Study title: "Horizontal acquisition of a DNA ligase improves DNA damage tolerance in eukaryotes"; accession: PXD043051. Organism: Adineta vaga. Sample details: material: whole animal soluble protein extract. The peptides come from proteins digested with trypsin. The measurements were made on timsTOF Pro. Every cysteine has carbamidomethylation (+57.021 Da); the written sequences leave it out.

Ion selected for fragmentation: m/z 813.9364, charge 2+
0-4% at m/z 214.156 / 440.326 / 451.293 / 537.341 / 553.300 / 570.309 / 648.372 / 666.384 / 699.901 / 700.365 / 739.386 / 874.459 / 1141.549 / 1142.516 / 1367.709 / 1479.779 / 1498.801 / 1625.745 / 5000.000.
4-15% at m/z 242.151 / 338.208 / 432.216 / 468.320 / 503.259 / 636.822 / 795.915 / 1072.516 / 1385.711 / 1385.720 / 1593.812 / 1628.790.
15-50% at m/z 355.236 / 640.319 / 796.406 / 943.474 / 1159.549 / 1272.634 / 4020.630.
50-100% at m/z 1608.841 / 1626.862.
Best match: QLILSEFGVHAQER
Certainty: near certain, 99%
Competing matches: nothing close
Calculated monoisotopic mass: 1625.8526 Da; Error: +3.5 ppm; Bond coverage: 11 of 13; Observed mass: 1625.858 Da; Order not fixed by the main ion series: Q12-R14
Ions assigned: 432.22 is y3 | 503.26 is y4 | 640.32 is y5 | 739.39 is y6 | 796.41 is y7 | 943.47 is y8 | 1072.52 is y9 | 1159.55 is y10 | 1272.63 is y11 | 636.82 is y11^2+ | 1385.72 is y12 | 1498.80 is y13 | 242.15 is b2 | 355.24 is b3 | 468.32 is b4 | 1141.55 is y10-H2O | 1142.52 is y10-NH3 | 1367.71 is y12-H2O | 338.21 is b3-NH3 | 451.29 is b4-NH3 | 537.34 is b5-H2O | 666.38 is b6-H2O | 214.16 is a2 | 440.33 is a4 | 1626.86 is precursor